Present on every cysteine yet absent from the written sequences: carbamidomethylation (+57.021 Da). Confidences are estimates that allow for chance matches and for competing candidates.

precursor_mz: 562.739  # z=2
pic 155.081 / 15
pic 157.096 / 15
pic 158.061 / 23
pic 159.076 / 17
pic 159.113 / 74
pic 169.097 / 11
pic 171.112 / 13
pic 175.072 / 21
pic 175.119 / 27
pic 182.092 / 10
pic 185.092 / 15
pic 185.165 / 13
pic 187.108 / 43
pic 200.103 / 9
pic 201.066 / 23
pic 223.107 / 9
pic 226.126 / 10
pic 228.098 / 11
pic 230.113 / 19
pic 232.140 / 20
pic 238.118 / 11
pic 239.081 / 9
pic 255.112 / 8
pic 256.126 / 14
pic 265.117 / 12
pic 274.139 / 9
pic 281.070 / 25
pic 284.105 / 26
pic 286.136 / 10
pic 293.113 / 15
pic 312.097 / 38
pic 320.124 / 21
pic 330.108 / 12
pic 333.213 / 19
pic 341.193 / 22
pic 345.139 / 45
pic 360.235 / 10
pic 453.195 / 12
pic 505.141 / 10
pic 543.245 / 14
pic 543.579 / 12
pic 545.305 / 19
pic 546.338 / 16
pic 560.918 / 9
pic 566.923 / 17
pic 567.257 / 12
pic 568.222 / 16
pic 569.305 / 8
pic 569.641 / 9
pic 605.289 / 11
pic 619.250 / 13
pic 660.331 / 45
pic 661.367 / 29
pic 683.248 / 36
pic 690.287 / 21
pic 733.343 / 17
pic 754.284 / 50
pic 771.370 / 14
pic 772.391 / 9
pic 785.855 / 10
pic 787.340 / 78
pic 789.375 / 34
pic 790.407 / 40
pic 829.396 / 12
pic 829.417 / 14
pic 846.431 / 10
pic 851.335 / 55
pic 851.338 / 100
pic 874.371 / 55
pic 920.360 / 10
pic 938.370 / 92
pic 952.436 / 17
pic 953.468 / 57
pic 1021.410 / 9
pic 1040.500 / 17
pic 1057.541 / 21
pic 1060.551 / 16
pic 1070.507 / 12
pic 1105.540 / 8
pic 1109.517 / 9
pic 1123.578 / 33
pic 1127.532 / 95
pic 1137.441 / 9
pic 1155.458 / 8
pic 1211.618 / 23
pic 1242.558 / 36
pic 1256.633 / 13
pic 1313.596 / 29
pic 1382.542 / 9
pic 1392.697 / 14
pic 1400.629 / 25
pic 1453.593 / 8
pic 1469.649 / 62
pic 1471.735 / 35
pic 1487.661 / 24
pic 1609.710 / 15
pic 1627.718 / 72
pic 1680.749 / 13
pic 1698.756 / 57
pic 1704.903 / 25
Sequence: SVSPADDM[+15.9949]MR 0.55 / SVSPADDMM[+15.9949]R 0.40
Precursor neutral mass: 1123.463 Da
Assigned peaks (best match): 159.113 = a2, 169.097 = b2-H2O, 175.119 = y1, 187.108 = b2, 256.126 = b3-H2O, 274.139 = b3, 453.195 = y3, 568.222 = y4, 619.250 = y5-CH4SO, 683.248 = y5, 690.287 = y6-CH4SO, 754.284 = y6, 787.340 = y7-CH4SO, 851.338 = y7, 874.371 = y8-CH4SO, 920.360 = y8-H2O, 938.370 = y8

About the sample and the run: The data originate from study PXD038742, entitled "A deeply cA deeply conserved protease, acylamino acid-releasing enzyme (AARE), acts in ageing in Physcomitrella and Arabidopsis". Conditions of this sample: organism: Physcomitrella patens. enzyme=trypsin. Instrument | Q Exactive.